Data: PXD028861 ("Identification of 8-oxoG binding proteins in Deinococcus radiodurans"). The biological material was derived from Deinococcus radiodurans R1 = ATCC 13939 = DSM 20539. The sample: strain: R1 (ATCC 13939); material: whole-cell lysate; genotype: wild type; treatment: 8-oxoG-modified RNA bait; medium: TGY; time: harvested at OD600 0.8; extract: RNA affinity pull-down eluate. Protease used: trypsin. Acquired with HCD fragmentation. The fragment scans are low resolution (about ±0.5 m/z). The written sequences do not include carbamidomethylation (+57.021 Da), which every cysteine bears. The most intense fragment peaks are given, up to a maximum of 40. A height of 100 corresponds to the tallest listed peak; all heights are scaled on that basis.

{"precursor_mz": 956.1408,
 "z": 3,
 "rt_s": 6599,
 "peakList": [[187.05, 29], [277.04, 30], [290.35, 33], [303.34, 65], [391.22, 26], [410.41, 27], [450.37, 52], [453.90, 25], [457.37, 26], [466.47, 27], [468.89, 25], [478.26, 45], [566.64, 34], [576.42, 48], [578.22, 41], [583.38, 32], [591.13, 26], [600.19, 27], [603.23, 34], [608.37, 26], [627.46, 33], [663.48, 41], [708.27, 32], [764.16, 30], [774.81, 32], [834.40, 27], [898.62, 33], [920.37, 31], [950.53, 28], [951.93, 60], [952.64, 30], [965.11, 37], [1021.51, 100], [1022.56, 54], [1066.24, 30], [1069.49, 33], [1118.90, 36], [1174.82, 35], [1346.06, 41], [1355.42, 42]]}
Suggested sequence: SSGYTLAQLGPVVATGETIADATSGTDQR
Est. probability: 0.90
PTMs: none; Monoisotopic mass: 2865.3992 Da; Precursor error: +0.5 ppm; Bonds covered: 4 of 28; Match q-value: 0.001; Measured neutral mass: 2865.401 Da; Stretches of unproven order: S1-I19, A20-T23, G25-D27, Q28-R29
Peak assignments:
ion	m/z
y10	1021.51
y2	303.34
y10 iso1	1022.56
y5	576.42
b5-H2O	478.26
y6	663.48
b12 or b25++	1174.82